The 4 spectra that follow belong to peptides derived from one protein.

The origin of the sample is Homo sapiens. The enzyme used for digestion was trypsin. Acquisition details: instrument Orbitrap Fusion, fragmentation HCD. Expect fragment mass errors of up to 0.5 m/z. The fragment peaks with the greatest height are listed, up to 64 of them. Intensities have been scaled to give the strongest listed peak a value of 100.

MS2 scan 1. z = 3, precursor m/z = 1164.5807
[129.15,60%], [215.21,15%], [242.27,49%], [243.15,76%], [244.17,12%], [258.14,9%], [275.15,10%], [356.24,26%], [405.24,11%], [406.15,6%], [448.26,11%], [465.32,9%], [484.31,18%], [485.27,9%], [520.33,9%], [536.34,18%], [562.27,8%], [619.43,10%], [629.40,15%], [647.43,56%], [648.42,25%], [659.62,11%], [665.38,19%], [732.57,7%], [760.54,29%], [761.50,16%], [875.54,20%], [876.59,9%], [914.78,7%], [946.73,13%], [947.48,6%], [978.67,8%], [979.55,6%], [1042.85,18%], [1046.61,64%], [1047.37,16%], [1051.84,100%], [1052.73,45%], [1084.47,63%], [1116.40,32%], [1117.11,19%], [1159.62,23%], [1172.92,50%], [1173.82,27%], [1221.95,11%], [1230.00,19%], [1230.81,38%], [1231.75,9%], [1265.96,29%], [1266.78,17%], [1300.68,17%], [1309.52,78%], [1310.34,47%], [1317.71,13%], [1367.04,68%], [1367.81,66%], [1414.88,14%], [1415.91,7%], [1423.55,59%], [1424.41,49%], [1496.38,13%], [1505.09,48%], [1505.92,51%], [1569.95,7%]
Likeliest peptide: LEIKYIDSADLEPITSQEEPVRYHEAW[Trp->Kynurenin]QK (fairly high)
Annotated peaks: 275.15 is y2, 465.32 is y3, 536.34 is y4, 665.38 is y5, 1317.71 is y10, 659.62 is y10(2+), 946.73 is y15(2+), 1051.84 is y17(2+), 1116.40 is y18(2+), 1172.92 is y19(2+), 1230.00 is y20(2+), 1265.96 is y21(2+), 1309.52 is y22(2+), 1367.04 is y23(2+), 1423.55 is y24(2+), 1505.09 is y25(2+), 1046.61 is y26(3+), 243.15 is b2, 356.24 is b3, 484.31 is b4, 647.43 is b5, 760.54 is b6, 875.54 is b7, 129.15 is y1-H2O, 258.14 is y2-NH3, 448.26 is y3-NH3, 947.48 is y7-H2O, 629.40 is b5-H2O, 215.21 is a2, 619.43 is a5, 732.57 is a6, 648.42 is b5 iso1, 761.50 is b6 iso1, 876.59 is b7 iso1

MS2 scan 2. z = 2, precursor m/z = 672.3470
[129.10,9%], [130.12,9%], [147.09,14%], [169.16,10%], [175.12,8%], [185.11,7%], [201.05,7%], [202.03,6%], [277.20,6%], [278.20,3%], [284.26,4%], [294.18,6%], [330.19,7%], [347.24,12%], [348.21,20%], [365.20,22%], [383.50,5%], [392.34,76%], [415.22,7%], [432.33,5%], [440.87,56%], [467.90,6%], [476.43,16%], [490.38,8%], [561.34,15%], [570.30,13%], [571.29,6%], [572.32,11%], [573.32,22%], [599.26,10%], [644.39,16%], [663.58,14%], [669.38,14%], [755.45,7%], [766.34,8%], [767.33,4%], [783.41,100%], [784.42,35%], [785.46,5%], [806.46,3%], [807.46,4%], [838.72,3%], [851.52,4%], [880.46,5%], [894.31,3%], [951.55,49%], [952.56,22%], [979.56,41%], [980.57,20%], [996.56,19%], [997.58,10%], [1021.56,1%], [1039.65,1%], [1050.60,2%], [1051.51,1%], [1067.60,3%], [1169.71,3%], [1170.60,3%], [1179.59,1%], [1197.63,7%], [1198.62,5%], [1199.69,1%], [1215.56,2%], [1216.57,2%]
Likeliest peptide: HRFEVNPVW[Dioxidation]K (fairly high)
Annotated peaks: 147.09 is y1, 365.20 is y2, 561.34 is y4, 1050.60 is y8, 294.18 is b2, 570.30 is b4, 669.38 is b5, 783.41 is b6, 392.34 is b6(2+), 880.46 is b7, 440.87 is b7(2+), 979.56 is b8, 490.38 is b8(2+), 1197.63 is b9, 599.26 is b9(2+), 129.10 is y1-H2O, 130.12 is y1-NH3, 347.24 is y2-H2O, 348.21 is y2-NH3, 277.20 is b2-NH3, 766.34 is b6-NH3, 1179.59 is b9-H2O, 755.45 is a6, 951.55 is a8, 663.58 is parent-H2O(2+), 571.29 is b4 iso1, 767.33 is b6-NH3 iso1, 784.42 is b6 iso1, 980.57 is b8 iso1, 1051.51 is y8 iso1, 1198.62 is b9 iso1

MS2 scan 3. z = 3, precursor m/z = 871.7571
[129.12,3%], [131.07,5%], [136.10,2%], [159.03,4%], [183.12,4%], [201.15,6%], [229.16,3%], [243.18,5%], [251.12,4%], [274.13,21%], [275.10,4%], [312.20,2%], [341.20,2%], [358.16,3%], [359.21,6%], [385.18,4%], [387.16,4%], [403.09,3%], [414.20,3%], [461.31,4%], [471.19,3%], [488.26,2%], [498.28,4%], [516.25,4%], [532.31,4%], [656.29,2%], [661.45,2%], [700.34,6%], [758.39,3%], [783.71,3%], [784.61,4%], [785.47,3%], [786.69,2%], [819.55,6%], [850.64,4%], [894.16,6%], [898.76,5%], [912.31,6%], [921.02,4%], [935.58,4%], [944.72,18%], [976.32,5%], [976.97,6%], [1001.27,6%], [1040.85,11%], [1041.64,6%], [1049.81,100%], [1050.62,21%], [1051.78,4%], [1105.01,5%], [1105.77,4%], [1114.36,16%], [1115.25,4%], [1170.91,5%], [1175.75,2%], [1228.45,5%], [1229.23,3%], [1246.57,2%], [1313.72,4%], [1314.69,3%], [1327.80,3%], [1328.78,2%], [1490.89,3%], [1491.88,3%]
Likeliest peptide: SADLEPITSQEEPVRYHEAWQK (high)
Annotated peaks: 461.31 is y3, 532.31 is y4, 661.45 is y5, 1313.72 is y10, 850.64 is y13(2+), 894.16 is y14(2+), 944.72 is y15(2+), 1001.27 is y16(2+), 1049.81 is y17(2+), 1114.36 is y18(2+), 274.13 is b3, 387.16 is b4, 516.25 is b5, 976.97 is b17(2+), 498.28 is b5-H2O, 131.07 is a2, 136.10 is imm Y, 1314.69 is y10 iso1

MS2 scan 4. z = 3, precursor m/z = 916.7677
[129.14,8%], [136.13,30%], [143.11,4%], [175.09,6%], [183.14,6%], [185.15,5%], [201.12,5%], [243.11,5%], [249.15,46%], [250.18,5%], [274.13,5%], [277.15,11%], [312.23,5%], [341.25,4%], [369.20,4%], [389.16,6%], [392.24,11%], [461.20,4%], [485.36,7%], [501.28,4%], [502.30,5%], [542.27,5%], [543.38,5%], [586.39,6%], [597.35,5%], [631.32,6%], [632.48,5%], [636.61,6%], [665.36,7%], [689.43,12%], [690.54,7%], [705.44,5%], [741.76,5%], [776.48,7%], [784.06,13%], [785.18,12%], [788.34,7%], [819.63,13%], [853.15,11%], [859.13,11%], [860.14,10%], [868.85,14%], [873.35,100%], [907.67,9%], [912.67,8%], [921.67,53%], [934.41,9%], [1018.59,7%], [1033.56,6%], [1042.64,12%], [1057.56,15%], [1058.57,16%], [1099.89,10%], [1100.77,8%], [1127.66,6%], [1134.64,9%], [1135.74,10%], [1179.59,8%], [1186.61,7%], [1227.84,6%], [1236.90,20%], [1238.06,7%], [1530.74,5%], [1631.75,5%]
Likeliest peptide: YIDSADLEPITSQEEPVRYHEAW (high)
Annotated peaks: 542.27 is y4, 705.44 is y5, 1057.56 is y8, 1186.61 is y9, 1530.74 is y12, 1631.75 is y13, 873.35 is y14(2+), 921.67 is y15(2+), 1042.64 is y17(2+), 1099.89 is y18(2+), 1135.74 is y19(2+), 1236.90 is y21(2+), 277.15 is b2, 392.24 is b3, 665.36 is b6, 907.67 is b8, 912.67 is y15-H2O(2+), 1033.56 is y17-H2O(2+), 461.20 is b4-H2O, 249.15 is a2, 136.13 is imm Y

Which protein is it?
CTP synthase 1 (CTPS1, P17812).

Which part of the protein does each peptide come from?
LEIKYIDSADLEPITSQEEPVRYHEAWQK (332-360), YIDSADLEPITSQEEPVRYHEAW (336-358), SADLEPITSQEEPVRYHEAWQK (339-360), HRFEVNPVWK (480-489).

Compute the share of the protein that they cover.
Residues covered: 39; residues in the protein: 591; coverage: 7%.